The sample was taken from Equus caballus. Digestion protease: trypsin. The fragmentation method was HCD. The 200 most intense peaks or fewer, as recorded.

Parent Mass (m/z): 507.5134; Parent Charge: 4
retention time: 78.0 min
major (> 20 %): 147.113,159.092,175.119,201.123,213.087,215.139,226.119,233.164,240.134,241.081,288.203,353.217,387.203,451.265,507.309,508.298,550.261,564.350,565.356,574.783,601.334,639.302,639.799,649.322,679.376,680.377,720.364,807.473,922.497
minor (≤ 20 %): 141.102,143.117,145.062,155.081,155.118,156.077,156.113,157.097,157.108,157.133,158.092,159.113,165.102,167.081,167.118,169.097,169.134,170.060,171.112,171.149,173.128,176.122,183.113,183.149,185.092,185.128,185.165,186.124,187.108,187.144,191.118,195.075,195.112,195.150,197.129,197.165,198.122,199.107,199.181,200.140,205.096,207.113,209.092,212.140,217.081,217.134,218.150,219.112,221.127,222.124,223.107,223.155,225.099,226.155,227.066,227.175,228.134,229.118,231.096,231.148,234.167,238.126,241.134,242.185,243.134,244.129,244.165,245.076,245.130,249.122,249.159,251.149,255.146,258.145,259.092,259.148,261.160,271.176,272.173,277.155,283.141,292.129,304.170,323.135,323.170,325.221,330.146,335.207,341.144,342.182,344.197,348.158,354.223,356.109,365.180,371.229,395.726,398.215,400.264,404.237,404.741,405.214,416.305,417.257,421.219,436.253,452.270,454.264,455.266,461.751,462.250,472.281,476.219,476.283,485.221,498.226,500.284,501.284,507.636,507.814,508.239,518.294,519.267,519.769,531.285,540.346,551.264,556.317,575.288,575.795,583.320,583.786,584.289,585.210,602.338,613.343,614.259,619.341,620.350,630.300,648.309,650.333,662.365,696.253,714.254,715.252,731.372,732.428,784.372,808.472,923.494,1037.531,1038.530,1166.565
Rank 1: EKLTFLEEDDKDLYIR
Probability: 99%
Modifications: none | Formula: C91H143N21O31 | Mass error: -0.7 ppm | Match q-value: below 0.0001 | From protein: Dipeptidyl peptidase 3 (DPP3, F6TNY4) | Location: 422-437 | Order taken from the database: E1-K2
Explained peaks:
157.108: y1-H2O
158.092: y1-NH3
175.119: y1
176.122: y1 M+1
187.144: int. LT-CO
197.129: int. LT-H2O
201.123: int. DL-CO
215.139: int. LT
217.081: int. ED-CO
221.127: int. TF-CO
227.066: int. ED-H2O
229.118: int. DL
231.096: int. EE-CO
233.164: int. FL-CO
234.167: int. FL-CO M+1
240.134: b2-H2O
241.081: int. EE-H2O
241.134: b2-H2O M+1
242.185: int. KL
243.134: int. LE
244.129: int. DK
245.076: int. ED
245.130: int. DK M+1
249.122: int. TF
249.159: int. LY-CO
258.145: b2
259.092: int. EE
259.148: b2 M+1
261.160: int. FL
271.176: y2-NH3
277.155: int. LY
288.203: y2
353.217: b3-H2O
354.223: b3-H2O M+1
371.229: b3
395.726: y6-NH3++
404.237: y6++
404.741: y6++ M+1
451.265: y3
452.270: y3 M+1
454.264: b4-H2O
455.266: b4-H2O M+1
461.751: y7++
462.250: y7++ M+1
472.281: b4
519.267: y8++
519.769: y8++ M+1
564.350: y4
565.356: y4 M+1
574.783: y9-H2O++
575.288: y9-H2O++ M+1
583.786: y9++
584.289: y9++ M+1
601.334: b5-H2O
602.338: b5-H2O M+1
619.341: b5
639.302: y10-H2O++
639.799: y10-H2O++ M+1
648.309: y10++
679.376: y5
680.377: y5 M+1
732.428: b6
807.473: y6
808.472: y6 M+1
922.497: y7
923.494: y7 M+1
1037.531: y8
1038.530: y8 M+1
1166.565: y9